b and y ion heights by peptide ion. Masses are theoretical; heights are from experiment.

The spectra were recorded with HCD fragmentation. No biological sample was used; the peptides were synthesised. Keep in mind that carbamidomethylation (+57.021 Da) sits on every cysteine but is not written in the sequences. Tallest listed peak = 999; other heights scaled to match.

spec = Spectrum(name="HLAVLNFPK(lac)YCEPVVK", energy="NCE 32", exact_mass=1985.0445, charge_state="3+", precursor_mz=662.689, productMz=[126.079, 147.113, 173.128, 246.181, 251.150, 286.176, 322.187, 324.695, 398.229, 421.256, 442.302, 534.340, 596.308, 648.383, 783.405, 795.451, 832.939, 870.943, 892.504, 920.477, 925.000, 1092.620, 1255.683], I=[7, 832, 617, 314, 467, 9, 173, 30, 114, 666, 519, 411, 37, 999, 18, 611, 139, 55, 94, 26, 20, 23, 8], ion=["b2++", "y1", "y3++", "y2", "b2", "y5++", "b3", "b6++", "b7++", "b4", "y4", "b5", "y9++", "b6", "y12++", "b7", "y13++", "b14++", "b8", "b15++", "y15++", "b9", "b10"])

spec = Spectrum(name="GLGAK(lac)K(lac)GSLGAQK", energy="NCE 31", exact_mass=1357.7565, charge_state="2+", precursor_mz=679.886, productMz=[147.113, 171.113, 228.134, 275.171, 299.171, 302.177, 346.208, 403.230, 430.745, 499.287, 507.285, 516.314, 530.803, 542.803, 566.322, 594.833, 651.375, 660.367, 699.404, 843.457, 860.484, 956.541, 1013.563, 1060.600, 1084.600, 1131.637, 1188.658], I=[489, 288, 400, 154, 197, 20, 123, 507, 11, 256, 7, 234, 374, 10, 90, 48, 60, 999, 73, 77, 878, 7, 4, 189, 17, 58, 235], ion=["y1", "b2", "b3", "y2", "b4", "y6++", "y3", "y4", "y8++", "b5", "b10++", "y5", "y9++", "b11++", "y10++", "y11++", "y12++", "y7", "b6", "b8", "y8", "b9", "b10", "y9", "b11", "y10", "y11"])

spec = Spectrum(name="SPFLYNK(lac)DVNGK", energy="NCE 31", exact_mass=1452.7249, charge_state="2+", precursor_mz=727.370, productMz=[147.113, 185.092, 204.134, 318.177, 332.160, 417.246, 445.245, 461.737, 532.273, 635.327, 683.854, 732.389, 846.432, 1009.495, 1037.494, 1122.579, 1136.562, 1250.605, 1269.647], I=[461, 522, 220, 230, 899, 291, 402, 26, 283, 44, 129, 222, 286, 999, 37, 361, 65, 7, 190], ion=["y1", "b2", "y2", "y3", "b3", "y4", "b4", "b7++", "y5", "y10++", "y11++", "y6", "y7", "y8", "b8", "y9", "b9", "b10", "y10"])

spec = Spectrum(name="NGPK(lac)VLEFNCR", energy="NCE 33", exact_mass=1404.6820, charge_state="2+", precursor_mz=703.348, productMz=[175.119, 269.124, 646.327, 810.436, 1291.646], I=[999, 254, 826, 111, 84], ion=["y1", "b3", "y10++", "b7", "y10"])

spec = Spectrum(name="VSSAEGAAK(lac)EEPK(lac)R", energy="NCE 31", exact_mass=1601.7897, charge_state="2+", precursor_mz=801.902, productMz=[175.119, 187.108, 274.140, 345.177, 437.219, 472.288, 474.219, 501.267, 531.241, 565.296, 566.262, 601.330, 602.278, 665.336, 673.315, 708.852, 730.373, 873.431, 930.489, 1001.526, 1072.563, 1129.585, 1131.516, 1258.627, 1329.664, 1416.697, 1503.729], I=[568, 330, 59, 50, 22, 799, 156, 25, 87, 26, 91, 522, 39, 17, 78, 10, 575, 14, 504, 717, 159, 999, 5, 333, 105, 70, 62], ion=["y1", "b2", "b3", "b4", "b9++", "y3", "b5", "y7++", "b6", "y9++", "b11++", "y4", "b7", "y11++", "b8", "y12++", "y5", "b9", "y6", "y7", "y8", "y9", "b11", "y10", "y11", "y12", "y13"])

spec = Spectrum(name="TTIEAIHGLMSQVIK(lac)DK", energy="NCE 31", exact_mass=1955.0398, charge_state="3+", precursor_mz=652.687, productMz=[147.113, 203.103, 262.140, 288.174, 445.229, 462.256, 468.761, 516.266, 567.315, 575.340, 577.797, 664.356, 674.408, 720.898, 747.903, 756.416, 766.409, 802.467, 820.937, 877.479, 889.499, 905.474, 928.003, 936.515, 1020.539, 1133.623, 1190.645, 1282.646, 1327.704, 1511.825], I=[403, 999, 210, 38, 37, 859, 52, 65, 131, 429, 152, 554, 247, 69, 38, 279, 17, 60, 545, 949, 498, 19, 149, 77, 120, 114, 488, 40, 255, 123], ion=["y1", "b2", "y2", "y4++", "b4", "y3", "b9++", "b5", "y9++", "y4", "b11++", "y11++", "y5", "y12++", "b14++", "y13++", "b7", "y6", "y14++", "y15++", "y7", "b16++", "y16++", "b9", "y8", "y9", "y10", "b12", "y11", "y13"])

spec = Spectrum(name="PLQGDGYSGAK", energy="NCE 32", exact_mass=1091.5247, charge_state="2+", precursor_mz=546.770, productMz=[147.113, 211.144, 218.150, 263.137, 275.171, 339.203, 349.161, 362.203, 396.224, 441.701, 498.243, 511.251, 525.267, 568.273, 582.288, 697.315, 731.336, 754.337, 818.368, 882.395, 946.427, 995.479], I=[211, 881, 90, 3, 111, 270, 23, 282, 19, 44, 13, 24, 85, 13, 337, 76, 10, 999, 4, 770, 8, 348], ion=["y1", "b2", "y2", "y5++", "y3", "b3", "y7++", "y4", "b4", "y9++", "y10++", "b5", "y5", "b6", "y6", "y7", "b7", "y8", "b8", "y9", "b10", "y10"])